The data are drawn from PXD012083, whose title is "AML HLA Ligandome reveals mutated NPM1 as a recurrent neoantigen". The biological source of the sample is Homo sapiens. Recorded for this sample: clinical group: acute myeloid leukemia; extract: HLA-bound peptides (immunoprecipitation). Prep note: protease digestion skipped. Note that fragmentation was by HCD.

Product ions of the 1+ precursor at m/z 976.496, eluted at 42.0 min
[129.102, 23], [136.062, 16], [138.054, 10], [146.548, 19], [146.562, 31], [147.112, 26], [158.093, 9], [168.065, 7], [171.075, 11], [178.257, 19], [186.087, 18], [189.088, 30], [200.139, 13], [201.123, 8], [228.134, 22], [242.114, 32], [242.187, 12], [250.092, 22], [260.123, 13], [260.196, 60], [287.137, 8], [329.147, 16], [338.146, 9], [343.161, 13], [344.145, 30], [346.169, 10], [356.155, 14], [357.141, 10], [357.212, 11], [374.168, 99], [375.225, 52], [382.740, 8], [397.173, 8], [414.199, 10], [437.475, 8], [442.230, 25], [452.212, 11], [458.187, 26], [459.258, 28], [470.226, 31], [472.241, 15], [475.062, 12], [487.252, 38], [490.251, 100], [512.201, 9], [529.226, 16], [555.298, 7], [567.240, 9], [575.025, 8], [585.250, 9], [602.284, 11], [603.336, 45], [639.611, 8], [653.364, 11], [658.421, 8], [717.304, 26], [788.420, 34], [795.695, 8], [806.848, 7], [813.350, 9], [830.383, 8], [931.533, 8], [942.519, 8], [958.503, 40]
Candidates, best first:
  STANIDDLK (confidence 99%)
Calculated monoisotopic mass: 975.4873 Da | Matched intensity: 67% | Backbone bonds with an ion: 7 of 8 | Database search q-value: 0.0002 | Order not fixed by the main ion series: S1-T2
Identified fragments: 129.102 [y1-H2O], 147.112 [y1], 158.093 [AN-CO internal], 186.087 [AN internal], 189.088 [b2], 200.139 [NI-CO internal], 228.134 [NI internal], 242.187 [y2-H2O], 260.123 [b3], 260.196 [y2], 287.137 [TAN internal], 343.161 [NID internal], 344.145 [IDD internal], 356.155 [b4-H2O], 357.141 [b4-NH3], 357.212 [y3-H2O], 374.168 [b4], 375.225 [y3], 414.199 [ANID internal], 458.187 [NIDD internal], 459.258 [a5], 470.226 [b5-NH3], 472.241 [y4-H2O], 487.252 [b5], 490.251 [y4], 585.250 [b6-NH3], 602.284 [b6], 603.336 [y5], 717.304 [b7], 788.420 [y7], 813.350 [b8-NH3], 830.383 [b8]